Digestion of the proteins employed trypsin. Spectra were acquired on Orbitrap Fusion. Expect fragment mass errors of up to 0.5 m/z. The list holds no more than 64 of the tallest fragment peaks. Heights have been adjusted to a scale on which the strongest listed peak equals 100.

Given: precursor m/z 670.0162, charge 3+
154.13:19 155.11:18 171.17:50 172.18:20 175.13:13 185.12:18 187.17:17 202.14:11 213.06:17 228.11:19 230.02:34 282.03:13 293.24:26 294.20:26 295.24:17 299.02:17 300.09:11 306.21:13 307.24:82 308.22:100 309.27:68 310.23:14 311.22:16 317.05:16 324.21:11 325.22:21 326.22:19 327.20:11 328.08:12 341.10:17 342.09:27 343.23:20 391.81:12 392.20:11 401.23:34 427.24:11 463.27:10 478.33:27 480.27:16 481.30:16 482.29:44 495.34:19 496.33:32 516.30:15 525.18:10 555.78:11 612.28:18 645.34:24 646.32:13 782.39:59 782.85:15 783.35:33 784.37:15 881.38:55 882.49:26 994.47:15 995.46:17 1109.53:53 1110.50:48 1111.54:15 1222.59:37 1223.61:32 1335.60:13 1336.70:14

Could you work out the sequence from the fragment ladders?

At charge 3+, a precursor m/z of 670.0162 gives a neutral mass of 2007.027 Da.

y ladder (C-terminus first), start = water + proton (19.018):
y1 175.13: +156.11 = R
y3 401.23: +226.10 = a gap, perhaps E + P, or L/I + L/I
y4 516.30: +115.07 = D
y5 645.34: +129.04 = E
y6 782.39: +137.05 = H
y7 881.38: +98.99 = V
y8 994.47: +113.09 = L/I
y9 1109.53: +115.06 = D
y10 1222.59: +113.06 = L/I
From the last y ion up to MH+: 785.44 = an unassigned stretch

Take a proton (1.007) as the start and read the b series from the N-terminus:
b2 230.02: +229.01 = a gap, perhaps D + N, or K/Q + T
b3 317.05: +87.03 = S

b 317.05 plus y 1222.59 differs from the neutral mass plus two protons by 469.40 = an unassigned stretch

These singly charged ions give only part of the sequence: <229.01>S<469.40>LDLVHED<226.10>R. L = Leu or Ile.

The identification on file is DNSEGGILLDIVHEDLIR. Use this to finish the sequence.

229.01 = DN (calculated 229.070)
469.40 = EGGIL (calculated 469.254)
226.10 = LI (calculated 226.168)
Whole peptide: calculated 2007.027 Da, measured 2007.027.

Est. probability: 0.99
Assignments: y1 175.13, b2-NH3 213.06, b2 230.02, b3-H2O 299.02, b3 317.05, y6++ 391.81, y3 401.23, y4 516.30, y10++ 612.28, y5 645.34, y5 iso1 646.32, y6 782.39, y7 881.38, y7 iso1 882.49, y8 994.47, y9 1109.53, y10 1222.59, y10 iso1 1223.61, y11 or a13 1335.60